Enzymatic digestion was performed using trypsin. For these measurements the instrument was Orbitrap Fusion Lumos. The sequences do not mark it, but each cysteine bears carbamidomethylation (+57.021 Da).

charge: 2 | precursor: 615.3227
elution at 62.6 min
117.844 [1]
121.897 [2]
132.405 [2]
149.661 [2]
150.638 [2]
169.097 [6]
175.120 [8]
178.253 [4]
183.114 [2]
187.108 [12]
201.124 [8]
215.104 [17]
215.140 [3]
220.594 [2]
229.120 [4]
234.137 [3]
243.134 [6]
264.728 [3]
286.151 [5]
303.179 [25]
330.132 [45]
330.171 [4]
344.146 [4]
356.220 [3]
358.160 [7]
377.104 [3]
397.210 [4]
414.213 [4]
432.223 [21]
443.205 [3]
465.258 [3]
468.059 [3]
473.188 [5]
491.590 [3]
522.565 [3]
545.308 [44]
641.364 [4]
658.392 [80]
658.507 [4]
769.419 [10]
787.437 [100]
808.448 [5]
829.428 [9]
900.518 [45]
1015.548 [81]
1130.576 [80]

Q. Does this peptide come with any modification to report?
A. No modification to report.

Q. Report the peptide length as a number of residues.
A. Residue count: 10.

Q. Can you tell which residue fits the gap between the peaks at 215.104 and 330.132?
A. The gap equals 115.028 and corresponds to aspartate (D), which has a residue mass of 115.027.

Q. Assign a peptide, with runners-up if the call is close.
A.
  VDDLELLEQR, confident

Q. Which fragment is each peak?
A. y1 (175.120), y2 (303.179), y3 (432.223), y4 (545.308), y5 (658.392), y6 (787.437), y7 (900.518), y8 (1015.548), y9 (1130.576), b2 (215.104), b3 (330.132), y2-NH3 (286.151), y3-H2O (414.213), y5-NH3 (641.364), y6-H2O (769.419), a2 (187.108), int. DL-CO (201.124), int. LE-CO (215.140), int. DL (229.120), int. LE (243.134), int. DDL (344.146), int. LEL (356.220), int. DLE (358.160), int. DDLE (473.188)